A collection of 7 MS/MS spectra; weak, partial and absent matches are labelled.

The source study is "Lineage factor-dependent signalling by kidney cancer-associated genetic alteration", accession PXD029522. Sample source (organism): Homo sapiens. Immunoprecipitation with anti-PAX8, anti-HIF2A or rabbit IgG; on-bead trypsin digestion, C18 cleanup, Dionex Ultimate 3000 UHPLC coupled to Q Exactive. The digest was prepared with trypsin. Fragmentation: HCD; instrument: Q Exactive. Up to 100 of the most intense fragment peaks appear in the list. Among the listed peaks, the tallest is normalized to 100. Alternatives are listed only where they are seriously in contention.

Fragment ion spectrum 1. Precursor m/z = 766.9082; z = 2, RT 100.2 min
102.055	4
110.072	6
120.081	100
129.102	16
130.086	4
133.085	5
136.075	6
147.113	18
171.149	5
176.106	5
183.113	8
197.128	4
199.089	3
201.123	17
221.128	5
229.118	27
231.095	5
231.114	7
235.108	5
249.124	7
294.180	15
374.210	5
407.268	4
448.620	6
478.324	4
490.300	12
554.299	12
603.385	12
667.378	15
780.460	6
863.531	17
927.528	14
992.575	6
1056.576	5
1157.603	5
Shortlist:
#1 LDFTEFLLM[Oxidation]IFK, 0.99
Chemical formula: C75H113N13O19S | Share of listed intensity explained: 83% | Backbone bonds with an ion: 9 of 11
Assignments:
m/z 102.055: imm. E
m/z 120.081: imm. F
m/z 129.102: y1-H2O
m/z 130.086: y1-NH3
m/z 147.113: y1
m/z 201.123: a2
m/z 221.128: internal FT-CO
m/z 229.118: b2
m/z 231.095: internal TE
m/z 249.124: internal FT
m/z 294.180: y2
m/z 374.210: internal LLM[Oxidation]
m/z 407.268: y3
m/z 490.300: y4-CH4SO
m/z 554.299: y4
m/z 603.385: y5-CH4SO
m/z 667.378: y5
m/z 780.460: y6
m/z 863.531: y7-CH4SO
m/z 927.528: y7
m/z 992.575: y8-CH4SO
m/z 1056.576: y8

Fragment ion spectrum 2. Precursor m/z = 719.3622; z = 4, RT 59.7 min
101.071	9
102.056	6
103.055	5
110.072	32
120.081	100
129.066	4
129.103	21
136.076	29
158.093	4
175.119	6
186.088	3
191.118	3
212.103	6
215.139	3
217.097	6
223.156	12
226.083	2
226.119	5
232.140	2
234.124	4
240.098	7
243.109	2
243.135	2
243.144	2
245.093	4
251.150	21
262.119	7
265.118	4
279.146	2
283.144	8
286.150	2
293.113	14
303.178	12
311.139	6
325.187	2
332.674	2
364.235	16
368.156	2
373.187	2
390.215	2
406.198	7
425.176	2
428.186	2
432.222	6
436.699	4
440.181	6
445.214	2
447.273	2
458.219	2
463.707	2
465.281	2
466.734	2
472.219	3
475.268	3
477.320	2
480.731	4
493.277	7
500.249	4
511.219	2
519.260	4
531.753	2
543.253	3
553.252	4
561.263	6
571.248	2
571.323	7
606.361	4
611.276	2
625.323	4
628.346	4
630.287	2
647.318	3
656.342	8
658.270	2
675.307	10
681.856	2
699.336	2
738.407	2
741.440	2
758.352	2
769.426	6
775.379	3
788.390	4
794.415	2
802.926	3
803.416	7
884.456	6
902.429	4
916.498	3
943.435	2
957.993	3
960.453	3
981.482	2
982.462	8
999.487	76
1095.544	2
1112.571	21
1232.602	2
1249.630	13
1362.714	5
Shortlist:
#1 FNKEQQNAFYEILHLPNLNEEQR, 0.99
Chemical formula: C128H192N36O40 | Share of listed intensity explained: 81% | Backbone bonds with an ion: 21 of 22
Assignments:
m/z 101.071: imm. Q
m/z 102.056: imm. E
m/z 110.072: imm. H
m/z 120.081: imm. F
m/z 136.076: imm. Y
m/z 158.093: y1-NH3
m/z 175.119: y1
m/z 186.088: internal NA
m/z 212.103: internal PN
m/z 215.139: internal EI-CO
m/z 223.156: internal LH-CO
m/z 234.124: a2
m/z 243.109: internal QN
m/z 243.135: internal EI
m/z 243.144: internal NK
m/z 245.093: b2-NH3
m/z 251.150: internal LH
m/z 262.119: b2
m/z 265.118: internal YE-CO
m/z 283.144: internal FY-CO
m/z 286.150: y2-NH3
m/z 293.113: internal YE
m/z 303.178: y2
m/z 311.139: internal FY
m/z 325.187: internal LPN
m/z 364.235: internal ILH
m/z 373.187: b3-NH3
m/z 390.215: b3
m/z 406.198: internal YEI
m/z 432.222: y3
m/z 436.699: b7-NH3++
m/z 440.181: internal FYE
m/z 445.214: b7++
m/z 472.219: b8-NH3++
m/z 477.320: internal ILHL
m/z 480.731: b8++
m/z 493.277: internal EILH
m/z 500.249: y8++
m/z 511.219: internal AFYE
m/z 519.260: b4
m/z 543.253: y4-H2O
m/z 561.263: y4
m/z 625.323: y10++
m/z 630.287: b5-NH3
m/z 647.318: b5
m/z 675.307: y5
m/z 681.856: y11++
m/z 738.407: y12++
m/z 758.352: b6-NH3
m/z 775.379: b6
m/z 788.390: y6
m/z 794.415: y13-NH3++
m/z 802.926: y13++
m/z 884.456: y14++
m/z 902.429: y7
m/z 943.435: b8-NH3
m/z 957.993: y15++
m/z 960.453: b8
m/z 981.482: y8-H2O
m/z 982.462: y8-NH3
m/z 999.487: y8
m/z 1095.544: y9-NH3
m/z 1112.571: y9
m/z 1232.602: y10-NH3
m/z 1249.630: y10
m/z 1362.714: y11

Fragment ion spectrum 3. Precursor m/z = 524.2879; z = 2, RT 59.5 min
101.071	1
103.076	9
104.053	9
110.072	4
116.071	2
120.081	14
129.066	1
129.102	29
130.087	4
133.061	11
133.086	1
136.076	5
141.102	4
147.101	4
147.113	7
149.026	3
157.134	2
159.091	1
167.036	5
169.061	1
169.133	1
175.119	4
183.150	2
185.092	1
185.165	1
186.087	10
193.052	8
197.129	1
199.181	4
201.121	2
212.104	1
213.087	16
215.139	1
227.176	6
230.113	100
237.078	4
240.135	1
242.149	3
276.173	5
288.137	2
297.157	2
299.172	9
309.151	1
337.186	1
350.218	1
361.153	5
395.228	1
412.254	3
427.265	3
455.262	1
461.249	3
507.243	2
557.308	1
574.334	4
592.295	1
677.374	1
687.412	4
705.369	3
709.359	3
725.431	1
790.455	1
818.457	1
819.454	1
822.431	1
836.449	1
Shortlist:
#1 TQMWQLLK, 0.85
#2 other, 0.15
Chemical formula: C48H78N12O12S | Share of listed intensity explained: 55% | Backbone bonds with an ion: 3 of 7
Assignments:
m/z 101.071: imm. Q
m/z 104.053: imm. M
m/z 129.102: y1-H2O
m/z 130.087: y1-NH3
m/z 147.113: y1
m/z 159.091: imm. W
m/z 199.181: internal LL-CO
m/z 212.104: b2-H2O
m/z 213.087: b2-NH3
m/z 227.176: internal LL
m/z 230.113: b2
m/z 242.149: internal QL
m/z 361.153: b3
m/z 687.412: y5
m/z 818.457: y6

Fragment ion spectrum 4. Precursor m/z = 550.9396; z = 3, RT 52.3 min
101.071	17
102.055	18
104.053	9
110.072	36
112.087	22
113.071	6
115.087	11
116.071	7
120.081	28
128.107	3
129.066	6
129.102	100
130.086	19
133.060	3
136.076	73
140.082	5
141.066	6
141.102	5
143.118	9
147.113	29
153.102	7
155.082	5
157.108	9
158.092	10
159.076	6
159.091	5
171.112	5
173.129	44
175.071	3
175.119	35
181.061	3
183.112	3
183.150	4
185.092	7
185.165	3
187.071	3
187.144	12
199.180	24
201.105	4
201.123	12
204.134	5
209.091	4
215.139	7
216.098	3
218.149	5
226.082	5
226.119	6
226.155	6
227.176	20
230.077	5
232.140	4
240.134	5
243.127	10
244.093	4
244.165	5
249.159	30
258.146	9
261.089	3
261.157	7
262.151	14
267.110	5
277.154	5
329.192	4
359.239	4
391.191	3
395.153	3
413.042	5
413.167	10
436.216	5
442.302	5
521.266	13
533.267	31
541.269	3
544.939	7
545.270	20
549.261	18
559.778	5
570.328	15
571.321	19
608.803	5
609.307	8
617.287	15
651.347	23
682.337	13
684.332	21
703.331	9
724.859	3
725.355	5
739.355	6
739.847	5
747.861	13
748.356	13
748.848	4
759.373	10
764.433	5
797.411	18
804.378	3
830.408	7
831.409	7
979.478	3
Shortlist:
#1 RMFGGPGTASRPSSSR, 0.99
Chemical formula: C67H111N25O22S | Share of listed intensity explained: 28% | Backbone bonds with an ion: 10 of 15
Assignments:
m/z 104.053: imm. M
m/z 112.087: imm. R-NH3
m/z 120.081: imm. F
m/z 157.108: y1-H2O
m/z 158.092: y1-NH3
m/z 175.119: y1
m/z 262.151: y2
m/z 436.216: y4
m/z 521.266: a5
m/z 533.267: y5
m/z 544.939: prec-H2O+++
m/z 545.270: prec-NH3+++
m/z 549.261: b5
m/z 559.778: b11++
m/z 608.803: y13++
m/z 609.307: y13++ isotope
m/z 682.337: y14++
m/z 703.331: b7
m/z 739.355: y15-NH3++
m/z 747.861: y15++
m/z 748.356: y15++ isotope
m/z 759.373: y7-NH3
m/z 804.378: b8
m/z 830.408: y8-NH3
m/z 831.409: y8-NH3 isotope

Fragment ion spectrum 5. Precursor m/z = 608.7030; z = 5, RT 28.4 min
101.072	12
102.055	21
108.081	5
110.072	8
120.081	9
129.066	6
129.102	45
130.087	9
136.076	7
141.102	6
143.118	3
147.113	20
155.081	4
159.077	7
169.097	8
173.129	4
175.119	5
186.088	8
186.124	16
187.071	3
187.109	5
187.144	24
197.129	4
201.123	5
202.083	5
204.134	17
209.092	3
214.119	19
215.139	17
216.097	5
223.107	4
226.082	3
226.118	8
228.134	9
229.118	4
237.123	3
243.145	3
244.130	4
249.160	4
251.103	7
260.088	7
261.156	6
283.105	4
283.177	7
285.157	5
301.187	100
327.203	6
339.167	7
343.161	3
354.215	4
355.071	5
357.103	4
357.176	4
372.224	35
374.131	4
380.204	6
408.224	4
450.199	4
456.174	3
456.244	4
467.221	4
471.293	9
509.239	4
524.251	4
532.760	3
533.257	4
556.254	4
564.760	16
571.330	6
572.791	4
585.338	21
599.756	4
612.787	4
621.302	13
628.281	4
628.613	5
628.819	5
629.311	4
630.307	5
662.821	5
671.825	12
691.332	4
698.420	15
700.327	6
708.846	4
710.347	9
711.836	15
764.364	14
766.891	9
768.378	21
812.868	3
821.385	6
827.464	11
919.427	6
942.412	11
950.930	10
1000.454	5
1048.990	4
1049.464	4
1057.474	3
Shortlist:
#1 KNHKEEM[Oxidation]SQLTGQNSGDVNVEINVAPGK, 0.99
Chemical formula: C125H207N39O47S | Share of listed intensity explained: 73% | Backbone bonds with an ion: 19 of 27
Assignments:
m/z 101.072: imm. Q
m/z 102.055: imm. E
m/z 110.072: imm. H
m/z 129.102: y1-H2O
m/z 130.087: y1-NH3
m/z 141.102: internal AP-CO
m/z 147.113: y1
m/z 155.081: internal PG
m/z 159.077: internal TG
m/z 169.097: internal AP
m/z 186.088: internal GQ
m/z 186.124: y2-H2O
m/z 187.109: y2-NH3
m/z 187.144: internal LT-CO
m/z 197.129: internal LT-H2O
m/z 201.123: internal VE-CO
m/z 202.083: internal NS
m/z 204.134: y2
m/z 214.119: internal VN
m/z 215.139: internal LT
m/z 216.097: internal SQ
m/z 226.118: b2-NH3
m/z 228.134: internal IN
m/z 229.118: internal VE
m/z 243.145: b2
m/z 260.088: internal SGD
m/z 283.177: y3-H2O
m/z 285.157: internal NVA
m/z 301.187: y3
m/z 327.203: internal INV
m/z 339.167: internal EIN-H2O
m/z 343.161: internal NVE
m/z 354.215: y4-H2O
m/z 357.176: internal EIN
m/z 372.224: y4
m/z 374.131: internal NSGD
m/z 380.204: b3
m/z 456.244: internal NVEI
m/z 467.221: b12+++
m/z 471.293: y5
m/z 564.760: b9++
m/z 585.338: y6
m/z 612.787: b10-NH3++
m/z 621.302: b10++
m/z 662.821: b11-H2O++
m/z 671.825: b11++
m/z 691.332: b12-H2O++
m/z 698.420: y7
m/z 764.364: b13++
m/z 812.868: b14-NH3++
m/z 821.385: b14++
m/z 827.464: y8
m/z 942.412: b17-NH3++
m/z 950.930: b17++
m/z 1000.454: b8
m/z 1057.474: b19++

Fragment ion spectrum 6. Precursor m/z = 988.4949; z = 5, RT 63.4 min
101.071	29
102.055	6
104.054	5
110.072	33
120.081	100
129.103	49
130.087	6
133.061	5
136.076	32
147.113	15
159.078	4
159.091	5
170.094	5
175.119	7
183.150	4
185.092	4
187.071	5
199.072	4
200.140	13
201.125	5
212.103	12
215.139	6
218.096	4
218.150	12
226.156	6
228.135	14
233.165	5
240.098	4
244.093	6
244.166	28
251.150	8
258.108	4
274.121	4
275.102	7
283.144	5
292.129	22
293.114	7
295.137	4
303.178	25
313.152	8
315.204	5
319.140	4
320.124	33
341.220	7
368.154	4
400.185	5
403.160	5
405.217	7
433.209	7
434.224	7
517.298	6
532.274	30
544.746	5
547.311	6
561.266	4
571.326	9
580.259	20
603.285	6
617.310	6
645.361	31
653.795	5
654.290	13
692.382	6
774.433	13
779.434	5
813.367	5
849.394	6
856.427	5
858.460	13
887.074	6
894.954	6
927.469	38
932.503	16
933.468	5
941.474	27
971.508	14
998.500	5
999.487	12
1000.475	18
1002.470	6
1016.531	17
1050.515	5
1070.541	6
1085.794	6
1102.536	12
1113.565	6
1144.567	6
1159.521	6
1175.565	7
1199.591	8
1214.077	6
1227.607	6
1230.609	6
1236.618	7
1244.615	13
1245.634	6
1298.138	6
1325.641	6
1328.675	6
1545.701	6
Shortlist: unidentified

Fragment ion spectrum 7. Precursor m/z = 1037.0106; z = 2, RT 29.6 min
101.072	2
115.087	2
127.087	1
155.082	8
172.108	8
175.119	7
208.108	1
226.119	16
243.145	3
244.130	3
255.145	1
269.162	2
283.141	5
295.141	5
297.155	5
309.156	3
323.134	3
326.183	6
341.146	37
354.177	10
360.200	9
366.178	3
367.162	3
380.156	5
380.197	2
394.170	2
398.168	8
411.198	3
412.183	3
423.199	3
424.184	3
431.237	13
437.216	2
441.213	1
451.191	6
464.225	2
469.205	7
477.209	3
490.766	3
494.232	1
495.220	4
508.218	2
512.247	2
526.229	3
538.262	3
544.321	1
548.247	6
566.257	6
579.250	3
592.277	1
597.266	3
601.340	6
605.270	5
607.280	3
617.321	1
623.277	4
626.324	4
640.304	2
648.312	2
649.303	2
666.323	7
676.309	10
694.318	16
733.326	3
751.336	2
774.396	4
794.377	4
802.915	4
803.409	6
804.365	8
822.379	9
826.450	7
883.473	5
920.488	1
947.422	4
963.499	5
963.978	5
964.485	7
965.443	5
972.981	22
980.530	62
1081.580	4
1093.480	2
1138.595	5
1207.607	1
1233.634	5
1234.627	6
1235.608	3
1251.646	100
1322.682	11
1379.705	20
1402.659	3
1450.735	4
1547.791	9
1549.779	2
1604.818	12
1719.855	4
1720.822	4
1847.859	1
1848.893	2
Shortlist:
#1 GSPGADGPAGAPGTPGPQGIAGQR, 0.90
Chemical formula: C86H137N29O31 | Share of listed intensity explained: 19% | Backbone bonds with an ion: 10 of 23
Assignments:
m/z 101.072: imm. Q
m/z 175.119: y1
m/z 360.200: y3
m/z 431.237: y4
m/z 544.321: y5
m/z 601.340: y6
m/z 826.450: y8
m/z 883.473: y9
m/z 963.499: y10-NH3
m/z 980.530: y10
m/z 1081.580: y11
m/z 1093.480: b14
m/z 1138.595: y12